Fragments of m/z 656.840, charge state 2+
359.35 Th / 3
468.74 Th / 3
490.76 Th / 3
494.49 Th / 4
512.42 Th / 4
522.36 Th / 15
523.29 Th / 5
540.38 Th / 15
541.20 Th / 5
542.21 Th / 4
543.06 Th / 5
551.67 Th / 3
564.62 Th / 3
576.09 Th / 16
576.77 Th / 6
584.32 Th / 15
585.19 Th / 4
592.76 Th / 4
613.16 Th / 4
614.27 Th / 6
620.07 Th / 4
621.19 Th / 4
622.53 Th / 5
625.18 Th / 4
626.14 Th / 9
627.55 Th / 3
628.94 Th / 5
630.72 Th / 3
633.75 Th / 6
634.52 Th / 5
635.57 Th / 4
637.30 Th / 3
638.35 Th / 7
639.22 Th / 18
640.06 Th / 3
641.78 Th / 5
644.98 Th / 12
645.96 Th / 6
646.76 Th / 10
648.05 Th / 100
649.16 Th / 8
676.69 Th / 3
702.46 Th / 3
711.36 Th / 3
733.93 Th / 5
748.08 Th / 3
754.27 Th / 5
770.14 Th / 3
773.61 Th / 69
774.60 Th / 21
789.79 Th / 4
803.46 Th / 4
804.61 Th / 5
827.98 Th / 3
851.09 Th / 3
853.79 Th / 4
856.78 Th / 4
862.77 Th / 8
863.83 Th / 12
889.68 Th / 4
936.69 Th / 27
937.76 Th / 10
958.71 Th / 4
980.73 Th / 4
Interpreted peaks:
y7 773.61
y8 936.69
b5 540.38
b6 637.30
b5-H2O 522.36
a5 512.42
prec-H2O++ 648.05
b5-H2O iso1 523.29
b5 iso1 541.20
y7 iso1 774.60
y8 iso1 937.76
Best candidate: AGTFYPIM(+15.99)GALR
Posterior probability: 99%
PTMs: oxidation on M8
Theoretical neutral mass: 1311.6645 Da
Explained intensity: 49%
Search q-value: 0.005
Residues the ladder does not order: A1-F4, I7-R12

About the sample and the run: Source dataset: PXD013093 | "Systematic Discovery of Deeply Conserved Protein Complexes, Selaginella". The specimen is from Selaginella moellendorffii. Conditions of this sample: run type: fraction series; material: green tissue; extract: native protein extract, size exclusion chromatography; fraction: SEC fraction 05. The digestion used trypsin. Mass spectrometer: Orbitrap Fusion Lumos. Expect fragment mass errors of up to 0.5 m/z.